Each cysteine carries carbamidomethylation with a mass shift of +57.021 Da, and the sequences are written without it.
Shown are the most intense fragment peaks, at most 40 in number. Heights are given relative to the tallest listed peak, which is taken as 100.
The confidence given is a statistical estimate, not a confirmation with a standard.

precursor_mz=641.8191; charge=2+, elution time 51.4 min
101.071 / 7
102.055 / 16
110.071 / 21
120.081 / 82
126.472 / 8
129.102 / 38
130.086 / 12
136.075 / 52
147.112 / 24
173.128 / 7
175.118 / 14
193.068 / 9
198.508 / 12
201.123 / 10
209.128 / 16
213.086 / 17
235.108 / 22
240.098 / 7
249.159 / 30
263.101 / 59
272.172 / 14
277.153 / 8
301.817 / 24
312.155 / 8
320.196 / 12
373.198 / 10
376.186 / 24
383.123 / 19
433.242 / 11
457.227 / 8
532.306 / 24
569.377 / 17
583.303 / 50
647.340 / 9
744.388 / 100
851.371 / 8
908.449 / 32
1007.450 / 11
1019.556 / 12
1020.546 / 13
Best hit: FDIYPDVSQAK
Match confidence: 99%
Not ruled out: nothing close
Modifications: none
Calculated monoisotopic mass: 1281.6241 Da
Error: -0.4 ppm
Protein: CN hydrolase domain-containing protein (SMACR_06607, A0A8S8ZK34)
Protein positions: 343-353
Organism: Sordaria macrospora
Precursor neutral mass: 1281.624 Da
Order not shown by the fragments: F1-D2, S8-A10
Assigned peaks:
m/z 147.112: y1
m/z 433.242: y4
m/z 532.306: y5
m/z 647.340: y6
m/z 744.388: y7
m/z 1020.546: y9
m/z 263.101: b2
m/z 376.186: b3
m/z 129.102: y1-H2O
m/z 130.086: y1-NH3
m/z 201.123: y2-NH3
m/z 235.108: a2
m/z 213.086: int(PD)
m/z 249.159: int(IY-CO)
m/z 277.153: int(IY)
m/z 312.155: int(PDV)
m/z 101.071: imm(Q)
m/z 120.081: imm(F)
m/z 136.075: imm(Y)

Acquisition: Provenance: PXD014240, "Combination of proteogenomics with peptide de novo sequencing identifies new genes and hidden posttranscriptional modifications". The sample was sourced from Sordaria macrospora. Experimental condition: strain: R19027 (wild type); genotype: wild type; genome: PRJNA391581; material: mycelium; time: 7 days; medium: BMM liquid medium; method: trypsin digestion, pH 8. Protease used: trypsin.